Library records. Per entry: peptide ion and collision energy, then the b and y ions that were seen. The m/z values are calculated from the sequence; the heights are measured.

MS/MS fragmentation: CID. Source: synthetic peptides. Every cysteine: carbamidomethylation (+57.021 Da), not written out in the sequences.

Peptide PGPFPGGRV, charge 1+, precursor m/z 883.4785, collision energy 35
252.134 1 b(3)+
274.187 1 y(2)+
331.209 1 y(3)+
399.203 12 b(4)+
485.283 24 y(5)+
496.255 6 b(5)+
553.277 6 b(6)+
610.298 6 b(7)+
632.352 3 y(6)+
729.404 19 y(7)+
766.399 100 b(8)+
786.426 15 y(8)+

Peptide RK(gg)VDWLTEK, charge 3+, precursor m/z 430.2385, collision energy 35
147.113 4 y(1)+
200.127 3 b(2)++
245.647 6 y(4)++
249.661 29 b(3)++
276.155 5 y(2)+
307.174 58 b(4)++
338.687 31 y(5)++
377.203 100 y(3)+
396.200 15 y(6)++
399.246 10 b(2)+
400.214 57 b(5)++
445.735 2 y(7)++
456.756 53 b(6)++
490.287 64 y(4)+
498.315 26 b(3)+
507.280 6 b(7)++
571.801 10 b(8)++
613.342 27 b(4)+
676.366 43 y(5)+
791.393 17 y(6)+
799.421 5 b(5)+

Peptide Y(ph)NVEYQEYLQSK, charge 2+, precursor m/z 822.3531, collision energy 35
234.145 2 y(2)+
358.080 27 b(2)+
362.203 12 y(3)+
457.148 46 b(3)+
475.287 23 y(4)+
586.191 35 b(4)+
638.351 34 y(5)+
643.817 6 y(10)++
700.838 2 y(11)++
749.254 28 b(5)+
767.393 41 y(6)+
877.313 18 b(6)+
895.452 64 y(7)+
1006.355 19 b(7)+
1058.515 100 y(8)+
1169.419 23 b(8)+
1187.558 88 y(9)+
1282.503 27 b(9)+
1286.626 23 y(10)+
1410.561 21 b(10)+
1497.593 6 b(11)+

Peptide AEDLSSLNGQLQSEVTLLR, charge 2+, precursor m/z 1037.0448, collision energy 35
288.203 1 y(2)+
316.114 5 b(3)+
401.287 30 y(3)+
429.198 7 b(4)+
502.335 75 y(4)+
516.230 11 b(5)+
601.403 42 y(5)+
603.262 10 b(6)+
622.354 2 y(11)++
679.375 3 y(12)++
716.346 26 b(7)+
730.446 22 y(6)+
735.917 9 y(13)++
779.433 14 y(14)++
817.478 89 y(7)+
822.949 15 y(15)++
830.389 25 b(8)+
879.491 23 y(16)++
887.411 18 b(9)+
937.005 11 y(17)++
945.536 65 y(8)+
1001.526 34 y(18)++
1015.469 71 b(10)+
1058.620 100 y(9)+
1128.553 16 b(11)+
1186.679 26 y(10)+
1243.700 96 y(11)+
1256.612 27 b(12)+
1343.644 7 b(13)+
1357.743 93 y(12)+
1470.828 24 y(13)+
1472.686 17 b(14)+
1557.859 27 y(14)+
1571.755 30 b(15)+
1644.891 11 y(15)+
1672.802 16 b(16)+
1757.976 3 y(16)+
1785.886 15 b(17)+
1898.971 16 b(18)+